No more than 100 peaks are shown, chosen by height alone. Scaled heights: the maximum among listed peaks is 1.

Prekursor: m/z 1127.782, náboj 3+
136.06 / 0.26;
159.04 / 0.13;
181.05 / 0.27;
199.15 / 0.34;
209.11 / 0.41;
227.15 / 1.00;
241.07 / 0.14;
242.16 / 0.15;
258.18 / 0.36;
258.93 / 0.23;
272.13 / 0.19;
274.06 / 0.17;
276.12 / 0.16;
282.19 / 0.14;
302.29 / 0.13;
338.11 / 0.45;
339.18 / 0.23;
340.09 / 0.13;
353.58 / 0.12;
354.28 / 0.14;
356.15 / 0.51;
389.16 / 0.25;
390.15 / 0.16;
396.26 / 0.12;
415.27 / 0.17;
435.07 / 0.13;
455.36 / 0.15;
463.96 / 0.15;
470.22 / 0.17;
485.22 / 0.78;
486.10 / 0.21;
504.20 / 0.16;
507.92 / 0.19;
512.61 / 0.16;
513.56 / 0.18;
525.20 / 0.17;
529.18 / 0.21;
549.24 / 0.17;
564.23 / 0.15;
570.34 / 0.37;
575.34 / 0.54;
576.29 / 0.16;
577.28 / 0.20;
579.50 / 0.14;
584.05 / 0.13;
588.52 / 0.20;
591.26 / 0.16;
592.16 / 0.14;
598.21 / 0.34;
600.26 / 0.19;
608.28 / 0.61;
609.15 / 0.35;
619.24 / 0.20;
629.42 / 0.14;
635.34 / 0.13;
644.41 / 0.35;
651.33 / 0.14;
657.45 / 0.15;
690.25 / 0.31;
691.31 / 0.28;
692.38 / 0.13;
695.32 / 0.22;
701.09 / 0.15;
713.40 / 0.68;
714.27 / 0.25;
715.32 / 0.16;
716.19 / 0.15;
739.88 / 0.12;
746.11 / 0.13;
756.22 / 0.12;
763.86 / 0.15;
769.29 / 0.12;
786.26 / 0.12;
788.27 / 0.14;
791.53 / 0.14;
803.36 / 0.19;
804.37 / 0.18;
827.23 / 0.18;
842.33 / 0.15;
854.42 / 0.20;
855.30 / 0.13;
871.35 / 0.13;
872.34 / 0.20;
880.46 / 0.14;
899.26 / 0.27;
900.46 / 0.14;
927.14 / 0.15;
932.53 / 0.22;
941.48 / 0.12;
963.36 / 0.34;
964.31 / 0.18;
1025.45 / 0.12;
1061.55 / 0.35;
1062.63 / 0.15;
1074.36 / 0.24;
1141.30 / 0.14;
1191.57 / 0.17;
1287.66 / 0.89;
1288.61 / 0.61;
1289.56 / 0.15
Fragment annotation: none
Match: no confident match

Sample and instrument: Sample origin: Mus musculus. Acquired on Orbitrap Fusion Lumos. The fragment scans are low resolution (about ±0.5 m/z).